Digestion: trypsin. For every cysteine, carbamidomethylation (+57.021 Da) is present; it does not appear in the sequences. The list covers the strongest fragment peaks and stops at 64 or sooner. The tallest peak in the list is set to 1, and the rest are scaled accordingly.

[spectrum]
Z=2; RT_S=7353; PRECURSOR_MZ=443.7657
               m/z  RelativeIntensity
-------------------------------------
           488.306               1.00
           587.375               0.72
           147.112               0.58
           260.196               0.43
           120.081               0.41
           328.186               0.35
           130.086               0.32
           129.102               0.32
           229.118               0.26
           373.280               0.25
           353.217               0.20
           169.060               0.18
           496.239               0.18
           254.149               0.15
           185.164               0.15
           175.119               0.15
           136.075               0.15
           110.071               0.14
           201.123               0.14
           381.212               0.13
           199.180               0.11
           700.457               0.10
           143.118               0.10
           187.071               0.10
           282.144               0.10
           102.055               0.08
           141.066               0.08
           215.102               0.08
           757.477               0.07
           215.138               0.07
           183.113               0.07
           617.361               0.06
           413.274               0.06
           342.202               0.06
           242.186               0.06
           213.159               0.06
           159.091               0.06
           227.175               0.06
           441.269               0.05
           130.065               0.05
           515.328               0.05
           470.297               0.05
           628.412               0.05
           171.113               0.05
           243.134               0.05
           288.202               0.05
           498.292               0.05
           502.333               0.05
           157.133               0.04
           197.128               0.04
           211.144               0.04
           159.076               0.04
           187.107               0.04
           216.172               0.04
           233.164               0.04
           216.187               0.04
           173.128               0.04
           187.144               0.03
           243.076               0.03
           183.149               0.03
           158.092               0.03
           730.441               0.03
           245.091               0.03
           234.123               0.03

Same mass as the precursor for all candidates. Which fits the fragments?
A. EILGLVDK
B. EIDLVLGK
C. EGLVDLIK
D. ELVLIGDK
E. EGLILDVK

EGLVDLIK (C). Matching the b and y ions to the spectrum gives 3 for A, 3 for B, 8 for C, 4 for D and 5 for E.

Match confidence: 99%
Fragment ions: y1 = 147.112, y2 = 260.196, y3 = 373.280, y4 = 488.306, y5 = 587.375, y6 = 700.457, y7 = 757.477, b2 = 187.071, y1-H2O = 129.102, y1-NH3 = 130.086, y2-H2O = 242.186, y4-H2O = 470.297, b2-H2O = 169.060, b3-H2O = 282.144, b4-H2O = 381.212, b5-H2O = 496.239, a1 = 102.055, a2 = 159.076, internal GL-CO = 143.118, internal GL = 171.113, internal LV-CO = 185.164, internal VD-CO = 187.107, internal LI-CO = 199.180, internal DL-CO = 201.123, internal LV = 213.159, internal VD = 215.102, internal LI = 227.175, internal DL = 229.118, internal LVD = 328.186, internal DLI = 342.202, internal LVDL = 441.269